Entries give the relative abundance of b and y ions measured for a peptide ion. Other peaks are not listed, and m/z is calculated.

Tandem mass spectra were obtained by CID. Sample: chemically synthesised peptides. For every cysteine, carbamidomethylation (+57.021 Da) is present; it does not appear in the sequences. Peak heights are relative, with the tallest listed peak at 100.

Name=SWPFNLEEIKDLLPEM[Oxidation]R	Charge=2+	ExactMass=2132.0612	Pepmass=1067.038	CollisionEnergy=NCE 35
[322.1544] 2 (y2+)
[371.1714] 1 (b3+)
[451.1969] 1 (y3+)
[509.2735] 1 (y8++)
[518.2398] 1 (b4+)
[548.2497] 32 (y4+)
[632.2827] 1 (b5+)
[661.3338] 10 (y5+)
[680.3326] 1 (b11++)
[694.8582] 1 (y11++)
[745.3668] 2 (b6+)
[751.4001] 1 (y12++)
[774.4178] 15 (y6+)
[793.4167] 1 (b13++)
[808.4216] 4 (y13++)
[841.9431] 1 (b14++)
[874.4094] 6 (b7+)
[889.4448] 22 (y7+)
[906.4644] 1 (b15++)
[930.4822] 100 (y15++)
[979.9821] 1 (b16++)
[1003.4520] 3 (b8+)
[1017.5397] 15 (y8+)
[1023.5219] 3 (y16++)
[1116.5360] 4 (b9+)
[1130.6238] 10 (y9+)
[1244.6310] 2 (b10+)
[1259.6664] 8 (y10+)
[1359.6580] 13 (b11+)
[1388.7090] 10 (y11+)
[1472.7421] 10 (b12+)
[1501.7931] 4 (y12+)
[1585.8260] 29 (b13+)
[1615.8359] 2 (y13+)
[1682.8788] 1 (b14+)
[1762.9044] 1 (y14+)
[1811.9214] 4 (b15+)
[1859.9572] 2 (y15+)
[1958.9568] 1 (b16+)

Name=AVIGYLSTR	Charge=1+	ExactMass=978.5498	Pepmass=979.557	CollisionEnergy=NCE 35
[276.1666] 6 (y2+)
[284.1969] 2 (b3+)
[341.2183] 22 (b4+)
[363.1987] 23 (y3+)
[476.2827] 100 (y4+)
[504.2816] 98 (b5+)
[617.3657] 39 (b6+)
[639.3461] 16 (y5+)
[696.3675] 26 (y6+)
[704.3978] 12 (b7+)
[805.4454] 4 (b8+)
[809.4516] 17 (y7+)
[908.5200] 6 (y8+)

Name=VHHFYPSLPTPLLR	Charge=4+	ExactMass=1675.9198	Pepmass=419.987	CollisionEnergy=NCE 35
[119.0709] 1 (b2++)
[175.1190] 1 (y1+)
[187.6004] 1 (b3++)
[201.1472] 1 (y3++)
[228.7799] 1 (b5+++)
[237.1346] 2 (b2+)
[249.6736] 19 (y4++)
[261.1309] 3 (b6+++)
[261.1346] 3 (b4++)
[288.2030] 6 (y2+)
[290.1415] 1 (b7+++)
[300.1974] 1 (y5++)
[342.6663] 100 (b5++)
[348.7238] 3 (y6++)
[360.1871] 3 (b9+++)
[374.1935] 16 (b3+)
[391.1927] 8 (b6++)
[393.8697] 40 (b10+++)
[401.2871] 10 (y3+)
[426.2206] 3 (b11+++)
[434.7086] 4 (b7++)
[448.7818] 1 (y8++)
[463.9153] 1 (b12+++)
[480.9381] 1 (y12+++)
[491.2507] 21 (b8++)
[498.3398] 22 (y4+)
[501.6100] 1 (b13+++)
[521.2619] 22 (b4+)
[526.6245] 1 (y13+++)
[539.7771] 2 (b9++)
[590.3009] 17 (b10++)
[599.3875] 1 (y5+)
[652.3741] 1 (y11++)
[684.3253] 7 (b5+)
[696.4403] 1 (y6+)
[868.4100] 1 (b7+)
[981.4941] 1 (b8+)

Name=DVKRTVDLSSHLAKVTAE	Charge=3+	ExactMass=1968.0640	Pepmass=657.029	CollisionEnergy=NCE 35
[215.1026] 2 (b2+)
[219.0975] 5 (y2+)
[250.1530] 1 (b4++)
[274.1579] 1 (y5++)
[300.6768] 1 (b5++)
[320.1452] 5 (y3+)
[343.1976] 1 (b3+)
[350.2110] 2 (b6++)
[366.2185] 1 (y7++)
[407.7245] 6 (b7++)
[419.2137] 3 (y4+)
[434.7480] 21 (y8++)
[464.2665] 3 (b8++)
[478.2640] 11 (y9++)
[499.2987] 2 (b4+)
[507.7826] 4 (b9++)
[521.7800] 7 (y10++)
[547.3086] 13 (y5+)
[551.2986] 7 (b10++)
[578.3220] 76 (y11++)
[600.3464] 9 (b5+)
[618.3457] 63 (y6+)
[619.8280] 35 (b11++)
[635.8355] 12 (y12++)
[676.3701] 34 (b12++)
[685.3698] 3 (y13++)
[699.4148] 9 (b6+)
[711.8886] 25 (b13++)
[731.4298] 37 (y7+)
[735.8936] 4 (y14++)
[775.9361] 15 (b14++)
[814.4418] 100 (b7+)
[825.4703] 33 (b15++)
[868.4887] 17 (y8+)
[875.9941] 38 (b16++)
[877.9916] 7 (y16++)
[911.5127] 59 (b17++)
[927.5258] 10 (b8+)
[955.5208] 4 (y9+)
[1014.5579] 7 (b9+)
[1042.5527] 3 (y10+)
[1101.5898] 8 (b10+)
[1155.6368] 1 (y11+)
[1238.6488] 1 (b11+)
[1270.6637] 1 (y12+)
[1351.7328] 1 (b12+)
[1422.7699] 1 (b13+)

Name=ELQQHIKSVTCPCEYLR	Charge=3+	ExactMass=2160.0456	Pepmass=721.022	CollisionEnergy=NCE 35
[226.1368] 2 (y3++)
[243.1339] 1 (b2+)
[288.2030] 3 (y2+)
[370.6734] 2 (y5++)
[371.1925] 3 (b3+)
[375.2007] 1 (b6++)
[419.1998] 23 (y6++)
[439.2481] 1 (b7++)
[451.2664] 8 (y3+)
[499.2151] 15 (y7++)
[499.2511] 15 (b4+)
[532.2984] 8 (b9++)
[549.7390] 6 (y8++)
[580.3090] 7 (y4+)
[582.8222] 7 (b10++)
[599.2732] 4 (y9++)
[636.3100] 13 (b5+)
[642.7892] 8 (y10++)
[662.8375] 22 (b11++)
[706.8367] 33 (y11++)
[711.3639] 5 (b12++)
[740.3396] 9 (y5+)
[749.3940] 15 (b6+)
[763.3787] 22 (y12++)
[791.3793] 2 (b13++)
[831.9081] 30 (y13++)
[837.3923] 100 (y6+)
[855.9005] 3 (b14++)
[877.4890] 4 (b7+)
[895.9374] 8 (y14++)
[937.4322] 3 (b15++)
[959.9667] 14 (y15++)
[964.5211] 2 (b8+)
[993.9742] 4 (b16++)
[997.4230] 27 (y7+)
[1016.5088] 2 (y16++)
[1063.5895] 4 (b9+)
[1098.4707] 28 (y8+)
[1164.6372] 4 (b10+)
[1197.5391] 5 (y9+)
[1284.5712] 4 (y10+)
[1324.6678] 4 (b11+)
[1412.6661] 1 (y11+)
[1525.7501] 1 (y12+)

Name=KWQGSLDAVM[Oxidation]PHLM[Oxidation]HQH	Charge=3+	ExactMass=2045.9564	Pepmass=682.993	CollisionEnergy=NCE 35
[284.1353] 1 (y2+)
[315.1815] 12 (b2+)
[341.1605] 3 (y5++)
[408.2060] 4 (b7++)
[409.6899] 5 (y6++)
[421.1942] 3 (y3+)
[443.2401] 11 (b3+)
[443.7245] 11 (b8++)
[458.2163] 19 (y7++)
[493.2587] 4 (b9++)
[500.2616] 8 (b4+)
[531.7340] 10 (y8++)
[566.7764] 5 (b10++)
[568.2296] 8 (y4+)
[581.2682] 11 (y9++)
[587.2936] 3 (b5+)
[615.3028] 8 (b11++)
[616.7868] 41 (y10++)
[674.3003] 80 (y11++)
[700.3777] 2 (b6+)
[730.8423] 8 (y12++)
[740.3743] 5 (b13++)
[774.3583] 6 (y13++)
[802.8690] 48 (y14++)
[813.8920] 10 (b14++)
[815.4046] 25 (b7+)
[818.3726] 10 (y6+)
[866.8983] 6 (y15++)
[882.4214] 27 (b15++)
[886.4418] 13 (b8+)
[915.4254] 46 (y7+)
[946.4507] 100 (b16++)
[959.9380] 91 (y16++)
[985.5101] 20 (b9+)
[1062.4608] 8 (y8+)
[1132.5455] 12 (b10+)
[1161.5292] 1 (y9+)
[1229.5983] 1 (b11+)
[1232.5663] 4 (y10+)
[1366.6572] 1 (b12+)
[1604.7308] 1 (y14+)

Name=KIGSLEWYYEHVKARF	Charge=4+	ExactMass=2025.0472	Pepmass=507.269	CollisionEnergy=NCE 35
[150.1075] 1 (b3++)
[166.0863] 1 (y1+)
[174.4447] 1 (y4+++)
[193.6235] 1 (b4++)
[197.1159] 1 (y3++)
[207.4675] 1 (y5+++)
[242.1863] 2 (b2+)
[250.1656] 1 (b5++)
[253.1538] 1 (y6+++)
[261.1634] 1 (y4++)
[296.1680] 1 (y7+++)
[299.2078] 2 (b3+)
[310.6976] 1 (y5++)
[314.6869] 5 (b6++)
[322.1874] 2 (y2+)
[350.5224] 4 (y8+++)
[379.2270] 4 (y6++)
[386.2398] 5 (b4+)
[407.7265] 10 (b7++)
[443.7483] 12 (y7++)
[469.5628] 1 (b11+++)
[489.2582] 4 (b8++)
[499.3239] 14 (b5+)
[509.9175] 1 (y11+++)
[521.3195] 1 (y4+)
[525.2800] 66 (y8++)
[545.2839] 1 (b13+++)
[547.6122] 1 (y12+++)
[570.7899] 1 (b9++)
[576.6229] 1 (y13+++)
[595.6300] 4 (y14+++)
[606.8116] 80 (y9++)
[620.3879] 1 (y5+)
[620.9967] 3 (b15+++)
[628.3665] 45 (b6+)
[633.3247] 15 (y15+++)
[635.3112] 1 (b10++)
[699.8513] 100 (y10++)
[703.8406] 1 (b11++)
[753.3748] 1 (b12++)
[757.4468] 1 (y6+)
[764.3726] 6 (y11++)
[814.4457] 12 (b7+)
[817.4223] 1 (b13++)
[864.4307] 1 (y13++)
[886.4894] 1 (y7+)
[892.9414] 1 (y14++)
[949.4834] 1 (y15++)
[977.5091] 1 (b8+)
[1049.5527] 1 (y8+)
[1140.5724] 1 (b9+)
[1269.6150] 1 (b10+)

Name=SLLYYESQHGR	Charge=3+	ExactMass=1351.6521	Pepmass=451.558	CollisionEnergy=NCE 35
[175.1190] 2 (y1+)
[185.1033] 1 (y3++)
[201.1234] 21 (b2+)
[232.1404] 1 (y2+)
[249.1326] 1 (y4++)
[292.6486] 1 (y5++)
[314.2074] 9 (b3+)
[357.1699] 2 (y6++)
[369.1993] 1 (y3+)
[438.7016] 10 (y7++)
[477.2708] 2 (b4+)
[497.2579] 1 (y4+)
[520.2332] 48 (y8++)
[561.2667] 1 (b9++)
[576.7753] 100 (y9++)
[584.2899] 1 (y5+)
[633.3173] 16 (y10++)
[640.3341] 1 (b5+)
[713.3325] 1 (y6+)
[769.3767] 1 (b6+)
[876.3959] 1 (y7+)

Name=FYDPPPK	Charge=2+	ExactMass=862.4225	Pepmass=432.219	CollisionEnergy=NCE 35
[147.1128] 1 (y1+)
[244.1656] 5 (y2+)
[277.1526] 1 (y5++)
[311.1390] 34 (b2+)
[341.2183] 7 (y3+)
[358.6843] 1 (y6++)
[426.1660] 62 (b3+)
[438.2711] 100 (y4+)
[523.2188] 1 (b4+)
[553.2980] 38 (y5+)
[620.2715] 1 (b5+)
[716.3614] 7 (y6+)
[717.3243] 3 (b6+)

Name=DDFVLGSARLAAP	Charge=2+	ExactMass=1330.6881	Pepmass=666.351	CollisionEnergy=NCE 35
[187.1077] 1 (y2+)
[231.0612] 1 (b2+)
[258.1448] 1 (y3+)
[343.2032] 2 (y7++)
[371.2289] 1 (y4+)
[378.1296] 2 (b3+)
[428.2560] 1 (y9++)
[477.1980] 3 (b4+)
[481.2405] 2 (b9++)
[527.3300] 3 (y5+)
[551.3244] 7 (y11++)
[573.3011] 10 (b11++)
[590.2820] 20 (b5+)
[598.3671] 5 (y6+)
[608.8196] 100 (b12++)
[608.8379] 100 (y12++)
[647.3035] 5 (b6+)
[685.3992] 2 (y7+)
[734.3356] 2 (b7+)
[742.4206] 7 (y8+)
[805.3727] 4 (b8+)
[855.5047] 5 (y9+)
[954.5731] 1 (y10+)
[961.4738] 3 (b9+)
[1074.5579] 2 (b10+)
[1101.6415] 1 (y11+)
[1145.5950] 35 (b11+)
[1216.6321] 37 (b12+)
[1216.6685] 37 (y12+)

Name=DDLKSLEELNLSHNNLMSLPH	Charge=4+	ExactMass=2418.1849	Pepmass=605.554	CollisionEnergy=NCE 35
[227.1264] 1 (y4++)
[231.0612] 1 (b2+)
[253.1295] 6 (y2+)
[280.1397] 1 (b5++)
[292.6467] 3 (y5++)
[344.1452] 1 (b3+)
[349.1887] 1 (y6++)
[354.8432] 1 (y9+++)
[366.2136] 2 (y3+)
[383.8538] 1 (y10+++)
[401.2031] 1 (b7++)
[406.2102] 1 (y7++)
[421.5485] 1 (y11+++)
[453.2456] 37 (y4+)
[459.5628] 1 (y12+++)
[463.2317] 1 (y8++)
[465.7244] 2 (b8++)
[472.2402] 1 (b4+)
[497.2575] 2 (y13+++)
[522.2664] 4 (b9++)
[531.7611] 1 (y9++)
[540.2717] 1 (y14+++)
[575.2771] 42 (y10++)
[579.2878] 6 (b10++)
[583.2859] 2 (y15+++)
[584.2861] 52 (y5+)
[620.9806] 1 (y16+++)
[631.8192] 4 (y11++)
[635.8299] 5 (b11++)
[649.9913] 6 (y17+++)
[672.3563] 1 (b6+)
[679.3459] 3 (b12++)
[685.3335] 3 (b18+++)
[688.8406] 12 (y12++)
[697.3702] 2 (y6+)
[730.3843] 3 (y19+++)
[745.3826] 2 (y13++)
[747.8754] 8 (b13++)
[755.3791] 1 (b20+++)
[768.7266] 1 (y20+++)
[801.3989] 3 (b7+)
[804.8969] 2 (b14++)
[809.9039] 1 (y14++)
[811.4131] 1 (y7+)
[861.9183] 100 (b15++)
[874.4252] 1 (y15++)
[918.4603] 48 (b16++)
[925.4560] 1 (y8+)
[930.4415] 6 (b8+)
[974.4833] 1 (y17++)
[983.9806] 1 (b17++)
[1027.4966] 1 (b18++)
[1038.5308] 1 (y18++)
[1043.5255] 1 (b9+)
[1084.0386] 1 (b19++)
[1149.5470] 1 (y10+)
[1152.5863] 1 (y20++)
[1157.5685] 1 (b10+)
[1270.6525] 1 (b11+)

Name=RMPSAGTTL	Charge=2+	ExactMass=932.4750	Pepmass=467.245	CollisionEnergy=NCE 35
[132.1019] 1 (y1+)
[233.1496] 61 (y2+)
[272.1390] 1 (b5++)
[288.1489] 31 (b2+)
[300.6497] 1 (b6++)
[334.1973] 4 (y3+)
[351.1736] 5 (b7++)
[385.2016] 2 (b3+)
[391.2187] 7 (y4+)
[401.6974] 85 (b8++)
[462.2558] 1 (y5+)
[472.2337] 14 (b4+)
[543.2708] 24 (b5+)
[549.2878] 2 (y6+)
[600.2922] 12 (b6+)
[646.3406] 30 (y7+)
[701.3399] 100 (b7+)
[777.3811] 1 (y8+)
[802.3876] 61 (b8+)